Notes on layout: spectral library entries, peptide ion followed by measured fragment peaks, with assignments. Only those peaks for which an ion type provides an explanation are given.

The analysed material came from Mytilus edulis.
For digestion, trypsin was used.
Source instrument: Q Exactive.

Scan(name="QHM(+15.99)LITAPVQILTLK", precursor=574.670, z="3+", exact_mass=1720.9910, mz=np.array([129.102,130.086,147.112,169.133,187.144,197.128,199.180,200.138,214.154,215.138,227.174,228.133,242.148,248.113,249.097,260.195,266.124,310.211,325.186,328.221,341.216,349.160,361.243,361.685,395.145,396.131,413.158,438.269,456.298,474.327,508.233,509.216,526.244,551.355,587.409,621.316,622.300,639.332,697.458,698.441,715.468,722.363,740.369,793.404,811.411,814.534,911.589]), abundance=np.array([0.42,0.19,0.43,0.67,0.62,0.40,0.29,0.07,0.13,0.22,0.20,0.13,0.14,0.15,0.33,0.19,0.15,0.23,0.73,0.13,0.14,0.18,0.46,0.17,0.15,0.56,0.36,0.55,0.53,0.36,0.47,0.57,0.41,0.25,0.46,0.08,0.12,0.19,0.20,0.41,0.88,0.32,0.14,0.26,0.30,0.51,1.00]), assignment=["y_1-H2O","y_1-NH3","y_1","internal PV-CO","internal IT-CO","internal PV","internal LI-CO","internal VQ-CO","internal QI-CO","internal IT","internal LI","internal VQ","internal QI","b_2-H2O","b_2-NH3","y_2","b_2","internal LIT-H2O","internal PVQ","internal LIT","internal VQI","b_3-CH4SO","y_3","b_6-H2O++","b_3-H2O","b_3-NH3","b_3","internal PVQI","y_8++","y_4","b_4-H2O","b_4-NH3","b_4","internal PVQIL","y_5","b_5-H2O","b_5-NH3","b_5","y_6-H2O","y_6-NH3","y_6","b_6-H2O","b_6","b_7-H2O","b_7","y_7","y_8"])
Chance of being right: 99%

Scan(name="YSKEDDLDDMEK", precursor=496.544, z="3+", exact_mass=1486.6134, mz=np.array([104.053,129.102,130.086,136.075,147.112,223.106,233.094,258.144,276.153,373.171,407.194,488.197,522.220,623.266,637.248,662.781,738.291,750.333,980.382,1109.436]), abundance=np.array([0.17,0.95,0.26,1.00,0.36,0.05,0.02,0.16,0.09,0.03,0.13,0.06,0.13,0.06,0.24,0.04,0.16,0.05,0.04,0.07]), assignment=["Imm-M","y_1-H2O","y_1-NH3","Imm-Y","y_1","a_2","b_2-H2O","y_2-H2O","y_2","internal KED","y_3","internal KEDD","y_4","b_5","y_5","y_11++","b_6","y_6","y_8","y_9"])
Chance of being right: 99%

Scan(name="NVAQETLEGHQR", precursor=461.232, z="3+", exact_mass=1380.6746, mz=np.array([101.071,102.055,110.071,158.092,175.118,186.123,187.143,195.088,200.103,214.118,215.138,258.106,285.153,286.150,303.178,304.648,329.146,440.238,476.235,480.230,497.256,531.752,540.264,540.757,584.782,604.280,608.294,626.299,739.384,822.417,840.431,951.462,969.471,1080.503]), abundance=np.array([0.08,0.20,0.47,0.04,0.19,1.00,0.06,0.02,0.27,0.13,0.05,0.04,0.04,0.05,0.14,0.02,0.07,0.08,0.05,0.05,0.54,0.06,0.11,0.17,0.02,0.02,0.09,0.47,0.24,0.03,0.39,0.10,0.47,0.04]), assignment=["Imm-Q","Imm-E","Imm-H","y_1-NH3","y_1","a_2","internal TL-CO","internal GH","internal AQ","b_2","internal TL","internal QE","b_3","y_2-NH3","y_2","y_5-H2O++","internal AQE","y_3","y_8-H2O++","y_4-NH3","y_4","b_10-NH3++","b_10++","y_9-NH3++","y_10++","b_11++","y_5-H2O","y_5","y_6","y_7-H2O","y_7","y_8-H2O","y_8","y_9-NH3"])
Chance of being right: 99%